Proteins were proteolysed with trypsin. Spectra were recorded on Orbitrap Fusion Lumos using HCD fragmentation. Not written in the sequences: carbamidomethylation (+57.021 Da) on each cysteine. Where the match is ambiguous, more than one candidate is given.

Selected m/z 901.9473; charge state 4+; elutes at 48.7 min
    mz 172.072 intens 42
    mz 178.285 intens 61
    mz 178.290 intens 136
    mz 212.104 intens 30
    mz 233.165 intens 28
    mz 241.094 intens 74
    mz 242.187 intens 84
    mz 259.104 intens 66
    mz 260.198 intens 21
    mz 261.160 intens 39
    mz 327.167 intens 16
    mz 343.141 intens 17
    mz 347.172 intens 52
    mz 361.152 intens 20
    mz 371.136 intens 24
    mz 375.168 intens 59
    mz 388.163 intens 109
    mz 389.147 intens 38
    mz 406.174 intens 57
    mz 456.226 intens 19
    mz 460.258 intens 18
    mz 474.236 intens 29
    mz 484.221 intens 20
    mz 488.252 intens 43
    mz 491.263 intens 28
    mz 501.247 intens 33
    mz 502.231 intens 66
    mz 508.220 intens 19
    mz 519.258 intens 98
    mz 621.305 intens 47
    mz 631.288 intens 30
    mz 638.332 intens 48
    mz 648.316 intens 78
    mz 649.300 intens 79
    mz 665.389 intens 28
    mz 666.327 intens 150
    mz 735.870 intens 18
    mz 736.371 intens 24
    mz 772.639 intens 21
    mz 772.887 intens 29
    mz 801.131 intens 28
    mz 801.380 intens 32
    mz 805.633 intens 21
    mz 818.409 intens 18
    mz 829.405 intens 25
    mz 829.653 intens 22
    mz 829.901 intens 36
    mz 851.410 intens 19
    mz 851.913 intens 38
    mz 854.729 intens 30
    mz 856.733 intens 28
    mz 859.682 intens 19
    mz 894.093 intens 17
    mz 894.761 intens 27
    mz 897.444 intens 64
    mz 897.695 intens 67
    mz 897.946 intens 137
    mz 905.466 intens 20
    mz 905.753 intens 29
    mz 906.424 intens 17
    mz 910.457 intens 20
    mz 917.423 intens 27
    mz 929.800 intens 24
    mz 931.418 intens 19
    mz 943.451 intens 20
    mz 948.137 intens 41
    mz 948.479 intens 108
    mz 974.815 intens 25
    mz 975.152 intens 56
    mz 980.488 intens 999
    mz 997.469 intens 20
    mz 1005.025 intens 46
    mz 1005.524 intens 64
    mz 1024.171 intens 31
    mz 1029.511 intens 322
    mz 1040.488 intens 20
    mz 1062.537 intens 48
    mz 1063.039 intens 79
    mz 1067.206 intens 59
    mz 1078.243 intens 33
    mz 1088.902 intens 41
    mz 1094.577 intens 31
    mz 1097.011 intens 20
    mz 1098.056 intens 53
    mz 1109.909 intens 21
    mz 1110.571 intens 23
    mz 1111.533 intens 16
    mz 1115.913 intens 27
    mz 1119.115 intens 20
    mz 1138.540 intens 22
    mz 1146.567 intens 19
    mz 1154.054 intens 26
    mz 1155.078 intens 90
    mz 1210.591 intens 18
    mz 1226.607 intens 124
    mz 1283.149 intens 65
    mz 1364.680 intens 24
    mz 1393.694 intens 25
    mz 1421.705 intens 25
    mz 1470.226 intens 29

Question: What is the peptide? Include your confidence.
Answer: NGSFLFPGGYIE[Methyl]NADLSSYRPITSHSDEYLIK [0.90]

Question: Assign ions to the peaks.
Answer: 980.49 [y26^3], 1029.51 [y27^3], 666.33 [b6], 897.95 [p-NH3^4 isotope], 1226.61 [y21^2], 388.16 [b4-H2O], 948.48 [y16^2], 519.26 [b5], 1155.08 [y20^2], 242.19 [y2-H2O], 1063.04 [y18^2 isotope], 649.30 [b6-NH3], 648.32 [b6-H2O], 241.09 [b3-H2O], 897.70 [p-NH3^4], 502.23 [b5-NH3], 259.10 [b3], 1283.15 [y22^2], 897.44 [p-H2O^4], 1005.52 [y17^2 isotope], 1067.21 [y28^3], 375.17 [int(PGGY)], 406.17 [b4], 1098.06 [y19^2], 638.33 [a6], 1062.54 [y18^2], 1005.03 [y17^2], 488.25 [int(PGGYI)], 172.07 [b2], 948.14 [y25^3], 261.16 [int(FL)], 389.15 [b4-NH3], 501.25 [b5-H2O], 212.10 [int(PGG)], 1470.23 [y26^2], 491.26 [a5], 233.17 [int(FL-CO)], 665.39 [y5], 1421.71 [y25^2], 1364.68 [y23^2], 260.20 [y2], 1040.49 [b10], 1146.57 [y20-NH3^2]

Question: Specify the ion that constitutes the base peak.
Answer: You are looking at y26^3 at m/z 980.488, which corresponds to the last 26 residues (PGGYIENADLSSYRPITSHSDEYLIK), charge 3+.